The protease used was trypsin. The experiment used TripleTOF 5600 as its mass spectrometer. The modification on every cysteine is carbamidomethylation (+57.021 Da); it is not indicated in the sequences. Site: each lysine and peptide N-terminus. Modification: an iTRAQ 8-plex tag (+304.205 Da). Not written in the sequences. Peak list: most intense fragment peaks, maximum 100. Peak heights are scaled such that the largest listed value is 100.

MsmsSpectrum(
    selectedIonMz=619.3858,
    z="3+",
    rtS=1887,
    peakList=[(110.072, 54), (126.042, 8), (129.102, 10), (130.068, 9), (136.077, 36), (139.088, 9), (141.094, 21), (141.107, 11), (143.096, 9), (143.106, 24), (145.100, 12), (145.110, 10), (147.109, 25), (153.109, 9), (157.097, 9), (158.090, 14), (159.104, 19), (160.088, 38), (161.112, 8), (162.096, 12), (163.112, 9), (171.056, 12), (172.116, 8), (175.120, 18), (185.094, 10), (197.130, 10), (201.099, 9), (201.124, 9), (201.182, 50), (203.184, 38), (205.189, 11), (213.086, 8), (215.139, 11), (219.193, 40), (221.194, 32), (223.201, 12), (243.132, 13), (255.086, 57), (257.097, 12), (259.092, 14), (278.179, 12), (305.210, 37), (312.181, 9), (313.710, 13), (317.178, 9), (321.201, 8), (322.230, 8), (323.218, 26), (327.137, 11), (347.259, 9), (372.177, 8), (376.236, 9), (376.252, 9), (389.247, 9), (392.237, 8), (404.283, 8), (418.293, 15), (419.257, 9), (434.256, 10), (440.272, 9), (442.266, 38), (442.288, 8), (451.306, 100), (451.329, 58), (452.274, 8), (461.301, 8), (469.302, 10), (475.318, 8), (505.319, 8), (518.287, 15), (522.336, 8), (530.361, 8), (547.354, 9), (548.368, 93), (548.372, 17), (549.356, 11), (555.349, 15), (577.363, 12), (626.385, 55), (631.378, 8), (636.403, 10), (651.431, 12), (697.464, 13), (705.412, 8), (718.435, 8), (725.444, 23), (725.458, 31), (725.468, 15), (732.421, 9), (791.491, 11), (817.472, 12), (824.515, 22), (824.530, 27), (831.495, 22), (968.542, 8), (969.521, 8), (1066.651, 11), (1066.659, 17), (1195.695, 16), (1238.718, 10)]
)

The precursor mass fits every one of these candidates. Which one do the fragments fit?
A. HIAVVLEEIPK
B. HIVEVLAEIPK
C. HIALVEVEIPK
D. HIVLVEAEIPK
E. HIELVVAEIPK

A fits best. The number of matched b and y ions is 10 for A, 7 for B, 7 for C, 6 for D and 6 for E.

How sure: confident
Assignments: immonium H (110.072), b2++ (278.179), intact tag (305.210), b1 (442.266), b6++ (469.302), y2-H2O (530.361), y2 (548.372), b2 (555.349), b3 (626.385), a4 (697.464), b4 (725.458), b5 (824.530), b7 (1066.659), b8 (1195.695)